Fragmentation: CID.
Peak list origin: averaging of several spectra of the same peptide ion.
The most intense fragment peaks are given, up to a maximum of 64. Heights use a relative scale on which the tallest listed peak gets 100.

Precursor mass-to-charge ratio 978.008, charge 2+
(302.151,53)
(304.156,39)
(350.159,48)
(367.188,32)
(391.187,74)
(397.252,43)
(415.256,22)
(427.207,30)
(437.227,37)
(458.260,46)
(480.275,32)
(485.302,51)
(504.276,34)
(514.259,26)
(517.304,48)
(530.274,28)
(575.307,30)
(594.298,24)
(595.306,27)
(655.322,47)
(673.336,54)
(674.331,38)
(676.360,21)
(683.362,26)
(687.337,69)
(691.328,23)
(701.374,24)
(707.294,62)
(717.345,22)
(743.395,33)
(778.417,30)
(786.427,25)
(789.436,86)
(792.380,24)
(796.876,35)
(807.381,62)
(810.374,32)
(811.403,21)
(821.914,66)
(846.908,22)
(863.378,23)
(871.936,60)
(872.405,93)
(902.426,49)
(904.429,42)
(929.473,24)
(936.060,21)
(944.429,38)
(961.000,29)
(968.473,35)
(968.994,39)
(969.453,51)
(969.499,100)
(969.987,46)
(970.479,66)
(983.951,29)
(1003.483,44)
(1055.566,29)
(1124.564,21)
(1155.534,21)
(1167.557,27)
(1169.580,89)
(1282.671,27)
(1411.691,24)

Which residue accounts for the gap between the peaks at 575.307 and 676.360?
The interval measures 101.053 and matches threonine (T), residue mass 101.048.

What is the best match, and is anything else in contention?
VLTTEEIDQHLTAISER
Estimated confidence: 0.99

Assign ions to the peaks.
y2 +ER: 304.16
y3 +S: 391.19
y4 +I: 504.28
y5 +A: 575.31
y6 +T: 676.36
y7 +L: 789.44
y10 +DQH: 1169.58
y11 +I: 1282.67
y12 +E: 1411.69
y15++ +TTE: 871.94
b4: 415.26
b6 +EE: 673.34
b7 +I: 786.43
b4-H2O: 397.25
b6-H2O: 655.32
b13-H2O++: 717.35
precursor-H2O++: 968.99
precursor-NH3++: 969.50
b6 iso1: 674.33
precursor-NH3++ iso1: 969.99
precursor-NH3++ iso2: 970.48

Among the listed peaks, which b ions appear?
b4, b6 and b7.